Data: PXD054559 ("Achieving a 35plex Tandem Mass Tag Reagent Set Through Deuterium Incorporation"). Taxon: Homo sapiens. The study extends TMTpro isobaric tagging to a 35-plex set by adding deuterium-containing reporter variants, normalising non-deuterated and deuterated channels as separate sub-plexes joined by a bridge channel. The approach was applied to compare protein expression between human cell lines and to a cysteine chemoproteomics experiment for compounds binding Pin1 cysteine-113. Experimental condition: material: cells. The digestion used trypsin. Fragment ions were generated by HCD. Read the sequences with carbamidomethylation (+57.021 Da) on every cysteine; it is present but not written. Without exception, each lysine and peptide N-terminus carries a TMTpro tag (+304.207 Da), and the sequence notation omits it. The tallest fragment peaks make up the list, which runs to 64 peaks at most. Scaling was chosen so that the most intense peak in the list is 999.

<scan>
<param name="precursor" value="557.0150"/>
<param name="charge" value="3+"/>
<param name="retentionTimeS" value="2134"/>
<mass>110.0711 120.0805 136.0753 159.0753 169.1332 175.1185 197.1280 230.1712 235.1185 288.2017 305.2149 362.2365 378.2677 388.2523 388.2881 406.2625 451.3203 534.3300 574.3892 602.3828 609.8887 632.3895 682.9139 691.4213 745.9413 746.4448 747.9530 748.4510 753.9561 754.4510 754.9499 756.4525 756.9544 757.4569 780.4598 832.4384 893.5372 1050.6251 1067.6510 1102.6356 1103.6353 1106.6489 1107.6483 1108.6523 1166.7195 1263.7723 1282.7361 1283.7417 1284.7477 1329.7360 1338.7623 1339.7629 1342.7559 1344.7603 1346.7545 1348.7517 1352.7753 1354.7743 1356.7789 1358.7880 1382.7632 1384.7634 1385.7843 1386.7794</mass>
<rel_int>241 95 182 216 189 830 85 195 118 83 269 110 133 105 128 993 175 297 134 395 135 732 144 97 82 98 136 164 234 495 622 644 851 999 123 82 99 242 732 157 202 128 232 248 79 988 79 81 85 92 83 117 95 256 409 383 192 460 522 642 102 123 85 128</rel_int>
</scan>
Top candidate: TPVPSKYIR [very high]
Calculated monoisotopic mass: 1668.0220 Da
Error: +0.7 ppm
Share of listed intensity explained: 37%
Cleavages seen: 6 of 8
From protein: Coatomer subunit gamma-2 (COPG2, Q9UBF2)
Position in protein: 466-474
Precursor neutral mass: 1668.023 Da
Residues whose order the peaks leave open: P4-K6
Matched peaks:
| m/z | ion |
|---|---|
| 136.0753 | Imm-Y |
| 175.1185 | y1 |
| 288.2017 | y2 |
| 305.2149 | whole tag |
| 378.2677 | a1 |
| 406.2625 | b1 |
| 534.3300 | y6++ |
| 574.3892 | a3 |
| 602.3828 | b3 |
| 609.8887 | b6++ |
| 632.3895 | y8++ |
| 691.4213 | b7++ |
| 780.4598 | int. PSKY |
| 893.5372 | int. PSKYI |
| 1050.6251 | y6-NH3 |
| 1067.6510 | y6 |
| 1166.7195 | y7 |
| 1263.7723 | y8 |